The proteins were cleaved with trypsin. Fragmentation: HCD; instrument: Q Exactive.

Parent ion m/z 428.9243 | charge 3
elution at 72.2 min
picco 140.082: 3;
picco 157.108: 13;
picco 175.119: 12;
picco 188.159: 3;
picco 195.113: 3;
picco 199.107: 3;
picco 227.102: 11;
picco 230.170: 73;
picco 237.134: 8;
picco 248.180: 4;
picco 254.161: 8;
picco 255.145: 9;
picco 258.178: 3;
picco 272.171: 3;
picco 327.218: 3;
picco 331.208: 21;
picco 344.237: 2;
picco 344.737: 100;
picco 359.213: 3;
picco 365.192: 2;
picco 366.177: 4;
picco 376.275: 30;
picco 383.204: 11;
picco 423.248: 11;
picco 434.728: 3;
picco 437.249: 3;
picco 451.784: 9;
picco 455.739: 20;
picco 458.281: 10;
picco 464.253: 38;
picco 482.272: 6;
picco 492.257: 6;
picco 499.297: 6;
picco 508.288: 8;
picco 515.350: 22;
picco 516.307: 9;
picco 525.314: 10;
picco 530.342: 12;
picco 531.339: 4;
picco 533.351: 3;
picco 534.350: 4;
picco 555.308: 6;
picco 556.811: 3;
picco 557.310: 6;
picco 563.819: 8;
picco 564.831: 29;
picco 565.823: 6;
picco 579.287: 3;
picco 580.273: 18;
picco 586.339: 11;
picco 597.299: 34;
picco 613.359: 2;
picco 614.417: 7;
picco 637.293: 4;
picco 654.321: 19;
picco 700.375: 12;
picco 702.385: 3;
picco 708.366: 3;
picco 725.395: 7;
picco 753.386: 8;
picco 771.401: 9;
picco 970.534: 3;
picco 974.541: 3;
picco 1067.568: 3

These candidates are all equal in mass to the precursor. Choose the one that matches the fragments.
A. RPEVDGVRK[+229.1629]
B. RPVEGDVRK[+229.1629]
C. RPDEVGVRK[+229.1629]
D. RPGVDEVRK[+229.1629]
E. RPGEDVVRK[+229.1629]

The answer is A, RPEVDGVRK[+229.1629].

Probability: 99%
Assignments: y1 = 376.275 | y4²⁺ = 344.737 | y6²⁺ = 451.784 | y7²⁺ = 516.307 | y8²⁺ = 564.831 | b2 = 254.161 | b3 = 383.204 | b4 = 482.272 | b5 = 597.299 | b6 = 654.321 | b7 = 753.386 | y2-NH3 = 515.350 | y2-NH3²⁺ = 258.178 | y3-NH3 = 614.417 | b2-NH3 = 237.134 | b3-H2O = 365.192 | b3-NH3 = 366.177 | b5-H2O = 579.287 | b5-NH3 = 580.273 | b6-NH3 = 637.293 | a7 = 725.395 | precursor-NH3³⁺ = 423.248 | int PE-CO = 199.107 | int PE = 227.102 | intact tag = 230.170